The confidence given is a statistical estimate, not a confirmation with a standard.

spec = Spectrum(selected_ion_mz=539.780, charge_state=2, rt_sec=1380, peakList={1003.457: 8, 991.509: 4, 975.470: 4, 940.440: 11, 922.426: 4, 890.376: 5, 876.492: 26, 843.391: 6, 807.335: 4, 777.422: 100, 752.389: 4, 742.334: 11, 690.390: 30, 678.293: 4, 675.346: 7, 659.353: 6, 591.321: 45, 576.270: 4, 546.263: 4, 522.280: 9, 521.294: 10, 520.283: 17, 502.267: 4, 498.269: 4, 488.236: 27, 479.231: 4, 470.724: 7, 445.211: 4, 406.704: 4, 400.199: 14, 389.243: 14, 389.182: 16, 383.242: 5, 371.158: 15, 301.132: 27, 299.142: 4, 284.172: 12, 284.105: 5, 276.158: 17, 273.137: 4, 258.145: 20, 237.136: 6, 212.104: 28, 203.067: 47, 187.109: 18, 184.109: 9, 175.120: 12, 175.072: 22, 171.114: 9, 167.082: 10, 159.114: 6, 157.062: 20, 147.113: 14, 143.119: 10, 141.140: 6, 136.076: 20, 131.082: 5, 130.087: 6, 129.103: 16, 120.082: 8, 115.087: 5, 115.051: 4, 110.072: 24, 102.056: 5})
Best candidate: SDVSVAMIEK
Assignment confidence: 99%
Modified residues: none
Chemical formula: C45H79N11O17S
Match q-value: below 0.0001
Measured neutral mass: 1077.545 Da
What each peak is: {"immonium E": 102.056, "y1-H2O": 129.103, "y1-NH3": 130.087, "VA-CO internal": 143.119, "y1": 147.113, "VS-CO internal": 159.114, "VA internal": 171.114, "a2": 175.072, "VS internal": 187.109, "b2": 203.067, "y2-H2O": 258.145, "y2": 276.158, "b4-H2O": 371.158, "y3": 389.243, "AMIE internal": 445.211, "b5": 488.236, "y4-H2O": 502.267, "y4": 520.283, "y5": 591.321, "y6": 690.390, "y7": 777.422, "y8": 876.492, "y9": 991.509}

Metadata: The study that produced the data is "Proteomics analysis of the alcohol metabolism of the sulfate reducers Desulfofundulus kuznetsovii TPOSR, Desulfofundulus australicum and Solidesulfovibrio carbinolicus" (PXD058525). Recorded for this sample: material: cells; genotype: wild type; treatment: electron donor: methanol; dose: 20 mM; medium: sulfate basal medium with cobalt and vitamin B12; time: mid-exponential phase. Digestion enzyme: trypsin. Mass spectrometer Orbitrap Exploris 480, fragmentation HCD.